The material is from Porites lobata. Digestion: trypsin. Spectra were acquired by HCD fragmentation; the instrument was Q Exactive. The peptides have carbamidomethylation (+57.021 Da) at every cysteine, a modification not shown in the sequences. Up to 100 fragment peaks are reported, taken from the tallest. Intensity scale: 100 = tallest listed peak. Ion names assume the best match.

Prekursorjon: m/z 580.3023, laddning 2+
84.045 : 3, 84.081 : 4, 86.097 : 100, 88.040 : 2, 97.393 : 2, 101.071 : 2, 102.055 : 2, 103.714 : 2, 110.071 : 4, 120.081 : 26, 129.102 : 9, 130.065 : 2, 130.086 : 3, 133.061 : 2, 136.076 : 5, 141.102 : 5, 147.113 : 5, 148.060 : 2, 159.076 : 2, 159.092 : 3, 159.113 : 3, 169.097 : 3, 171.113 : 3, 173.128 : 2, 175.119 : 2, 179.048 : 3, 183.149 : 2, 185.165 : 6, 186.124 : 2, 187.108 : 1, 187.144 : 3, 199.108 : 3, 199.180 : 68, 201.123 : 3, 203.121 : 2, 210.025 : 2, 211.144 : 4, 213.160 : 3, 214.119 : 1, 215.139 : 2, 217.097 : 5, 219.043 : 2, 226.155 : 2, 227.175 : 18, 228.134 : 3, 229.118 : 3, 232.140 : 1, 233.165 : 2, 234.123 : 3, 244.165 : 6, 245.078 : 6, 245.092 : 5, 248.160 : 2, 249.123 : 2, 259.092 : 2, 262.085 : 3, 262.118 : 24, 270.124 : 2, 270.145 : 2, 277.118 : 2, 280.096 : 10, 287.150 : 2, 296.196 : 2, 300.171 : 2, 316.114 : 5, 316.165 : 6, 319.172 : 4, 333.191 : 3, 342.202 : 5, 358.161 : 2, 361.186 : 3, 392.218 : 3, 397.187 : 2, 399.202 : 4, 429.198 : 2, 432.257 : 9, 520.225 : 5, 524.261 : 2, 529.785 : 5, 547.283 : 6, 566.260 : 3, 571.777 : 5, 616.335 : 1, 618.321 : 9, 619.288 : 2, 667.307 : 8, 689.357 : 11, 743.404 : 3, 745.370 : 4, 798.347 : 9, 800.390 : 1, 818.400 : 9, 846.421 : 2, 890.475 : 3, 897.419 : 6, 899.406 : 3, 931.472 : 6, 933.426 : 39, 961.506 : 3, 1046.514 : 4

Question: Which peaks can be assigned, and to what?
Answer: 84.045 imm E-18; 86.097 imm L/I; 88.040 imm D; 102.055 imm E; 173.128 internal IS-28; 175.119 y1; 199.180 a2; 201.123 internal IS; 227.175 b2; 229.118 internal ID; 232.140 y2; 245.078 internal DE; 316.114 internal DEA; 319.172 y3; 342.202 b3; 358.161 internal IDE; 429.198 internal IDEA; 432.257 y4; 547.283 y5; 618.321 y6; 689.357 y7; 800.390 y8-18; 818.400 y8; 933.426 y9; 1046.514 y10

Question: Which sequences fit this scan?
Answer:
* IIDEAADISGR | confident